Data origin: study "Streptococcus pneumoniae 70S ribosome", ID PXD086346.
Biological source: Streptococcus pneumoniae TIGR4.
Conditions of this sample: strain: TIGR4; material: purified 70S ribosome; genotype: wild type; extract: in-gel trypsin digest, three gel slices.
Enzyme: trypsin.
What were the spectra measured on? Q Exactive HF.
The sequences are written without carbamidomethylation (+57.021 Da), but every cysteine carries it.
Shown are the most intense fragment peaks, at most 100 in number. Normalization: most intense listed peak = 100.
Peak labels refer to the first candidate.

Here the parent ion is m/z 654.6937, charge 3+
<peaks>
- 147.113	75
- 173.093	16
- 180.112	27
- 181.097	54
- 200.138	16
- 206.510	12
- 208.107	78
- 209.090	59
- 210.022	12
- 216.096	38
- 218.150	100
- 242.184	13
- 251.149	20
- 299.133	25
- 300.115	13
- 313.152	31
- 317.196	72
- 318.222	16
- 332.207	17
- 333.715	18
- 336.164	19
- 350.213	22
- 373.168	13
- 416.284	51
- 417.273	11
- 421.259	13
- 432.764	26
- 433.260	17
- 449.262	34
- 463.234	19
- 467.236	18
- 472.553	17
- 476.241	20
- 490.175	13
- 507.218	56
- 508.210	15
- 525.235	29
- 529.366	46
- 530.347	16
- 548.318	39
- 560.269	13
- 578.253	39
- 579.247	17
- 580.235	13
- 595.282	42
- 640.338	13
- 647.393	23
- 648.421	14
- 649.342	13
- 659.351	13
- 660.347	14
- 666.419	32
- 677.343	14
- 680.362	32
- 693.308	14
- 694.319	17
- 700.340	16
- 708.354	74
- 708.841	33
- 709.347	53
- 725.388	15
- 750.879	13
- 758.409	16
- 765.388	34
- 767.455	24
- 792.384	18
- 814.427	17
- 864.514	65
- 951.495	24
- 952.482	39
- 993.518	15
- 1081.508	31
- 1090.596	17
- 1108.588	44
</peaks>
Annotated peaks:
218.150	y2
208.107	b2-H2O
147.113	y1
708.354	b7-H2O
864.514	y8
209.090	b2-NH3
709.347	b7-NH3
416.284	y4
529.366	y5
1108.588	y10
595.282	b6-H2O
952.482	b9-NH3
548.318	int(PTHLV)
216.096	int(SQ)
765.388	b14-NH3++
708.841	b13-NH3++
666.419	y6
313.152	b3
1081.508	b10-NH3
525.235	b5-NH3
432.764	y8++
951.495	b9-H2O
767.455	y7
350.213	int(HLV)
476.241	b9-H2O++
251.149	int(HL)
336.164	int(PTH)
333.715	y6++
1090.596	y10-H2O
814.427	b15-H2O++
200.138	y2-H2O
373.168	int(KDE)
242.184	int(LK)
Sequences that fit:
- QPSQTALKDEPTHLVVAK - probable
Mods: none; Molecular formula: C86H144N24O28; Calculated mass: 1961.0582 Da; Error: +0.6 ppm; Share of listed intensity explained: 60%; Bonds covered: 9 of 17; Protein's organism: Streptococcus pneumoniae; Neutral mass: 1961.059 Da